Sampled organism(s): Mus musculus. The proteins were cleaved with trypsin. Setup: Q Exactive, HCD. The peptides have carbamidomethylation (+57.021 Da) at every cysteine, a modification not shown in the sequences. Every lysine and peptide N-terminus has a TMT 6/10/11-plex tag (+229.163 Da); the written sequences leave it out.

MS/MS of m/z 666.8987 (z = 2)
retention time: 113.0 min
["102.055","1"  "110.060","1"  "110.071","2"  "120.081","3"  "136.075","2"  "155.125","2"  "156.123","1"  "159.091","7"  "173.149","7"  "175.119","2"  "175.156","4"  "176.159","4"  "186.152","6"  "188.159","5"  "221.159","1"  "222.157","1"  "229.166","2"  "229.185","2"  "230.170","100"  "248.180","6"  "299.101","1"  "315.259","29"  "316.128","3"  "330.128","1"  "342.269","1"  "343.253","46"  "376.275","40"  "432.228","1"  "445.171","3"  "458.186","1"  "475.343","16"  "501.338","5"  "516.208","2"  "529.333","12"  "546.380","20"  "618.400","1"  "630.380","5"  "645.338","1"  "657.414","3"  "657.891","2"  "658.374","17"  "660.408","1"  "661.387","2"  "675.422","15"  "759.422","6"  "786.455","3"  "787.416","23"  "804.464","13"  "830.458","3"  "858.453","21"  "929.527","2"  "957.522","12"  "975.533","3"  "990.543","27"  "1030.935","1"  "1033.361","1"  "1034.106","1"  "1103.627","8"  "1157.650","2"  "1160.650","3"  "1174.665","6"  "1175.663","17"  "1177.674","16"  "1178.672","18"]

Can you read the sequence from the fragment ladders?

Given a precursor m/z of 666.8987 and a charge of 2+, the neutral mass equals 1331.783 Da.

The y-ion series, read from the C-terminus, with a start of 19.018 (water plus a proton):
y1 376.275: +357.257 = K(+229.16)
y2 475.343: +99.068 = V
y3 546.380: +71.037 = A
y4 675.422: +129.042 = E
y5 804.464: +129.042 = E
y6 990.543: +186.079 = W
Remainder from the last y ion to MH+: 342.25 = L/I with the terminal +229.16

b series from the N-terminal end, starting value H+ (1.007):
b1 343.253: +342.246 = L/I with the terminal +229.16
b2 529.333: +186.080 = W
b3 658.374: +129.041 = E
b4 787.416: +129.042 = E
b5 858.453: +71.037 = A
b6 957.522: +99.069 = V
Taking water and the last b ion from MH+ leaves 357.26 = K(+229.16)

Answer: the peptide is LWEEAVK, with calculated mass 1331.785 Da. The steps do not tell L from I, so the letters chosen there are not shown by the ladders.

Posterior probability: 99%
Assigned peaks: imm E at 102.055, imm W at 159.091, whole tag at 230.170, a1 at 315.259, internal-WE at 316.128, internal-EEA at 330.128, b1 at 343.253, y1 at 376.275, internal-WEE at 445.171, y2 at 475.343, a2 at 501.338, internal-WEEA at 516.208, b2 at 529.333, y3 at 546.380, a3 at 630.380, y4-H2O at 657.414, p-H2O^2 at 657.891, b3 at 658.374, y4 at 675.422, a4 at 759.422, y5-H2O at 786.455, b4 at 787.416, y5 at 804.464, a5 at 830.458, b5 at 858.453, a6 at 929.527, b6 at 957.522, y6 at 990.543